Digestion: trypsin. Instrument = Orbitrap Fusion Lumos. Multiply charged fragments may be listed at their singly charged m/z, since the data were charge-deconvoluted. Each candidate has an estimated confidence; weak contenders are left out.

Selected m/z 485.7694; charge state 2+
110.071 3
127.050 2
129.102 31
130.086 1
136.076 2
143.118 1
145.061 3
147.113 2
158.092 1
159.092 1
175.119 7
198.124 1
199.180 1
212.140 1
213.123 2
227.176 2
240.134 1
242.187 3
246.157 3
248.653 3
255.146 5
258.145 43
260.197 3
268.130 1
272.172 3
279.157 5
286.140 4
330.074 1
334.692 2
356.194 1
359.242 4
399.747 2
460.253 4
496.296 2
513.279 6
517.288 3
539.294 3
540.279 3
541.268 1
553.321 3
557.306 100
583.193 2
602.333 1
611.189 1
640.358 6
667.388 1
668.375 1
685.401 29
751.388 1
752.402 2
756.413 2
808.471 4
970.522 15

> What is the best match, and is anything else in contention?
* [+57.0215]-DLKPSTPR - 0.85

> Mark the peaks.
145.06: a1+
158.09: y1-NH3+
175.12: y1+
242.19: LK internal
255.15: y2-NH3+
258.15: a2+
268.13: b2-H2O+
272.17: y2+
279.16: y5++
286.14: b2+
334.69: y6-NH3++
356.19: y3-NH3+
399.75: y7++
460.25: y4+
539.29: y5-H2O+
540.28: y5-NH3+
557.31: y5+
667.39: y6-H2O+
668.38: y6-NH3+
685.40: y6+